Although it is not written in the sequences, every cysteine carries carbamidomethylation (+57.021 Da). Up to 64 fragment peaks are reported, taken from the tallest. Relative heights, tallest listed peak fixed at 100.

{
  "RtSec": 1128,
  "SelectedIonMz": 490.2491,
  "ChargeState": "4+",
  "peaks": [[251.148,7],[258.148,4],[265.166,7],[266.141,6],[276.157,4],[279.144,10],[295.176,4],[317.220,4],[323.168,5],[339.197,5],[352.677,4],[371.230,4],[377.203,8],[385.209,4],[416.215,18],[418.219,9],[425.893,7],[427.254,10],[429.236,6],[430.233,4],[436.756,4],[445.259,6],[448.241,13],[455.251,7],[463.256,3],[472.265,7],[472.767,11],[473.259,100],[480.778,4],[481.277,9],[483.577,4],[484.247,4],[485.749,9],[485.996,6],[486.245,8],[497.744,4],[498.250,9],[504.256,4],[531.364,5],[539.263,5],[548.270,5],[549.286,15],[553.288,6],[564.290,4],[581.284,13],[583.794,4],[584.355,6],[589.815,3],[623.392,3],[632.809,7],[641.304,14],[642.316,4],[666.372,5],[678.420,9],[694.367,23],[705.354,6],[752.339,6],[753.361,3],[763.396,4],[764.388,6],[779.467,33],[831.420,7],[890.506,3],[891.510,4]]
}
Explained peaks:
| m/z | ion |
|---|---|
| 258.148 | y2-H2O+ |
| 266.141 | y5-H2O++ |
| 276.157 | y2+ |
| 339.197 | y6++ |
| 377.203 | y3+ |
| 416.215 | b6++ |
| 418.219 | b3+ |
| 430.233 | y4-H2O+ |
| 448.241 | y4+ |
| 485.749 | parent-H2O++++ |
| 485.996 | parent-NH3++++ |
| 486.245 | parent-NH3++++ M+1 |
| 497.744 | b7++ |
| 504.256 | b12+++ |
| 539.263 | b8-H2O++ |
| 548.270 | b8++ |
| 549.286 | y5+ |
| 553.288 | a4+ |
| 564.290 | y10++ |
| 581.284 | b4+ |
| 583.794 | b9++ |
| 632.809 | y11++ |
| 641.304 | b10++ |
| 666.372 | a5+ |
| 694.367 | b5+ |
| 705.354 | b11++ |
| 831.420 | b6+ |
Assignment: RFNYLHYTADKTATEK (prob. 99%)
Modified residues: none; Chemical formula: C88H132N24O27; Theoretical neutral mass: 1956.9694 Da; Mass error: -1.1 ppm; Explained intensity: 40%; Observed mass: 1956.967 Da

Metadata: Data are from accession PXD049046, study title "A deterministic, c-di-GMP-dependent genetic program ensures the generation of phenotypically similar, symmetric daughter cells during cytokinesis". The sample comes from Myxococcus xanthus. Recorded for this sample: material: cells; treatment: biotin 100 µM and cephalexin 35 µg/ml; time: 4 h; medium: 1% CTT liquid medium; extract: streptavidin enrichment of biotinylated proteins, on-bead tryptic digest. Proteins were cut into peptides with trypsin. For these measurements the instrument was Orbitrap Exploris 480 and fragmentation was done by HCD.